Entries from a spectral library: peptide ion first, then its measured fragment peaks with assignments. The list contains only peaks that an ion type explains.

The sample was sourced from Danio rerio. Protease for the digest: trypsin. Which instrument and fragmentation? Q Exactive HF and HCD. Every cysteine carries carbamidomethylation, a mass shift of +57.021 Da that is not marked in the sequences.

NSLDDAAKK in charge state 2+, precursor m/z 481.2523
pico 129.103 intens. 1000 "y1-H2O"
pico 130.087 intens. 321 "y1-NH3"
pico 147.113 intens. 405 "y1"
pico 174.088 intens. 450 "a2"
pico 184.072 intens. 119 "b2-H2O"
pico 202.083 intens. 369 "b2"
pico 275.208 intens. 127 "y2"
pico 315.169 intens. 114 "b3"
pico 373.136 intens. 106 "internal DDAA"
pico 424.230 intens. 140 "y8^2"
pico 472.246 intens. 171 "precursor-H2O^2"
pico 472.739 intens. 168 "precursor-NH3^2"
pico 532.309 intens. 305 "y5"
pico 629.331 intens. 135 "y6-H2O"
pico 647.338 intens. 682 "y6"
pico 760.422 intens. 573 "y7"
pico 847.451 intens. 158 "y8"
Estimated probability: 0.99